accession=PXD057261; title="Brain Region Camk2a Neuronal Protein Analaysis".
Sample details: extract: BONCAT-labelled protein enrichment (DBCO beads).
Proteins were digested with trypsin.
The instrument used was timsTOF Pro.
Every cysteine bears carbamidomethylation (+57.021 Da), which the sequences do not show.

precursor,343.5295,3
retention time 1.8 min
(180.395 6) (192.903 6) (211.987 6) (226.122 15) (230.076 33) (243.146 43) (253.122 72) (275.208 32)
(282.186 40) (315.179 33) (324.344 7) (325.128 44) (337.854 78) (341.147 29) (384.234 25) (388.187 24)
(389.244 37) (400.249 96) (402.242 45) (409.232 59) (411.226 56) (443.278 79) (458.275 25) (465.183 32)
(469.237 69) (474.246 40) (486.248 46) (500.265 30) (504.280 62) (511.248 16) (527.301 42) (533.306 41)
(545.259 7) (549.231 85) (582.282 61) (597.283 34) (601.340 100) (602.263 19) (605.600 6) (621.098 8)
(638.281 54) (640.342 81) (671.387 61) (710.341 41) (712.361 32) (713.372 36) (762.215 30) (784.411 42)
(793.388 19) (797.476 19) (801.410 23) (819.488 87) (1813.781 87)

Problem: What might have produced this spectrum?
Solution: {"KVAEPDNKK": 0.99}

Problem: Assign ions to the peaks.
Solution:
| m/z | ion |
|---|---|
| 275.21 | y2 |
| 389.24 | y3 |
| 504.28 | y4 |
| 601.34 | y5 |
| 801.41 | y7 |
| 640.34 | b6 |
| 712.36 | y6-H2O |
| 282.19 | b3-NH3 |
| 411.23 | b4-NH3 |
| 337.85 | parent-NH3^3+ |

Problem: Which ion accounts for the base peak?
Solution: You are looking at y5 at m/z 601.340, which corresponds to the last 5 residues (PDNKK), charge 1+.

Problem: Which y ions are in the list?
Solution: y2, y3, y4, y5 and y7.

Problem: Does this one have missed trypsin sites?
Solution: Missed cleavages: 2; C-terminal to K1 and K8.